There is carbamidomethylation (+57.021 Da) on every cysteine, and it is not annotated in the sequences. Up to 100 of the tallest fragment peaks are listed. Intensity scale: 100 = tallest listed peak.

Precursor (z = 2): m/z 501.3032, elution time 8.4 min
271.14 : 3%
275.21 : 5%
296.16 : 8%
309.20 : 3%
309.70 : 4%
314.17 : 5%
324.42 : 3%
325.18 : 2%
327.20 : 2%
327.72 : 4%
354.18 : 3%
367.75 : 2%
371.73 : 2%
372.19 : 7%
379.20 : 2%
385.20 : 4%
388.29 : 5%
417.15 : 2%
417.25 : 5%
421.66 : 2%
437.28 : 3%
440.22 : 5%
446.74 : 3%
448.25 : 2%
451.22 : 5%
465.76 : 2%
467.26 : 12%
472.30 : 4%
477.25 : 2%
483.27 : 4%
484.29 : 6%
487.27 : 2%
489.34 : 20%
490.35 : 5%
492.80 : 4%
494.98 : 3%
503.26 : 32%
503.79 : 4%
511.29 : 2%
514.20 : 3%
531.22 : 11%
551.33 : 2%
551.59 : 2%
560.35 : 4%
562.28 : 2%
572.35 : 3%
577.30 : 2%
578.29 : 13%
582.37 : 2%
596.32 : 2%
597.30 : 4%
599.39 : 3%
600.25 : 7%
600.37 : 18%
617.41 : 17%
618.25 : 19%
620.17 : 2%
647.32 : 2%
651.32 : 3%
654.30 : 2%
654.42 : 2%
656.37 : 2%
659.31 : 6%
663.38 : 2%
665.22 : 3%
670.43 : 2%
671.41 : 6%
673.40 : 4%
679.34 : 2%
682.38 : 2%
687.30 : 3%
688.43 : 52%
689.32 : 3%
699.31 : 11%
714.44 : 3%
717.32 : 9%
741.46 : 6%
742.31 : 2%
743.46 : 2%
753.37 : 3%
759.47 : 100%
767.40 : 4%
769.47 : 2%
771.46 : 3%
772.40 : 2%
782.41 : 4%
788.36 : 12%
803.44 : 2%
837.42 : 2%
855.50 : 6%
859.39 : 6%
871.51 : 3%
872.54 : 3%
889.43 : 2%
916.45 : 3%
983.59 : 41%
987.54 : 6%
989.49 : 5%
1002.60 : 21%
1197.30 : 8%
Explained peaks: 275.21 y2 | 388.29 y3 | 489.34 y4 | 617.41 y5 | 309.20 y5++ | 688.43 y6 | 759.47 y7 | 872.54 y8 | 314.17 b3 | 385.20 b4 | 855.50 b8 | 599.39 y5-H2O | 600.37 y5-NH3 | 670.43 y6-H2O | 671.41 y6-NH3 | 741.46 y7-H2O | 371.73 y7-NH3++ | 296.16 b3-H2O | 492.80 parent-NH3++ | 271.14 int. AAQ | 372.19 int. AAQT
Candidates, best first: {"ELAAQTIKK": "99%"}
Mods: none
Formula: C44H80N12O14
Calculated monoisotopic mass: 1000.5917 Da
Error: +0.2 ppm
Explained intensity: 41%
Protein: Inter-alpha-trypsin inhibitor heavy chain H1 (ITIH1, P19827)
Position in protein: 215-223
Organism: Homo sapiens
Residues the ladder does not order: none

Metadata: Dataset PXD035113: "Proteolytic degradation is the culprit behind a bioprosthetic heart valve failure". Species: Homo sapiens. The peptides result from digestion with trypsin. The instrument was maXis.